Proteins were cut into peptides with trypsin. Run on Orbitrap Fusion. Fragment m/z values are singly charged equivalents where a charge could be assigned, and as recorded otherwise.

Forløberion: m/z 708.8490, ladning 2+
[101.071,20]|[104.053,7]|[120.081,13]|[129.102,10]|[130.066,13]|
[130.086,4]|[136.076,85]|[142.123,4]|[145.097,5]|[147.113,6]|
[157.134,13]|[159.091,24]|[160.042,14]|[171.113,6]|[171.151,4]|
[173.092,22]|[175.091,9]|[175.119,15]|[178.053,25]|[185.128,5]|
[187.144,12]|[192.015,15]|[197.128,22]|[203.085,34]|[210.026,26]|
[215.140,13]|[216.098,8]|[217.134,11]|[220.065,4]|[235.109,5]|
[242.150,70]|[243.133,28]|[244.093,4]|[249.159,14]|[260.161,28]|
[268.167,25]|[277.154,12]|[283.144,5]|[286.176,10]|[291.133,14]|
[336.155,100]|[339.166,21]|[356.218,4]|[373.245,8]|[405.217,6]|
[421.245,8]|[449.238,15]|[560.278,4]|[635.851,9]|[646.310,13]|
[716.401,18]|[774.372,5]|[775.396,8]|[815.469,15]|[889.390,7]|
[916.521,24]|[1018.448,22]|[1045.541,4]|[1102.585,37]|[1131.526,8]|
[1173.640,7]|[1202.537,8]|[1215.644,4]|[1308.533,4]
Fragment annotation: 175.119 y1, 646.310 y5, 774.372 y6, 889.390 y7, 1018.448 y8, 1131.526 y9, 215.140 b2, 286.176 b3, 197.128 b2-H2O, 268.167 b3-H2O, 187.144 a2, 101.071 immonium Q, 104.053 immonium M, 159.091 immonium W
Peptide: ITALEDQPWGMR (0.99)
Calculated monoisotopic mass: 1415.6867 Da
Bonds covered: 7 of 11
Order taken from the database: I1-T2, P8-M11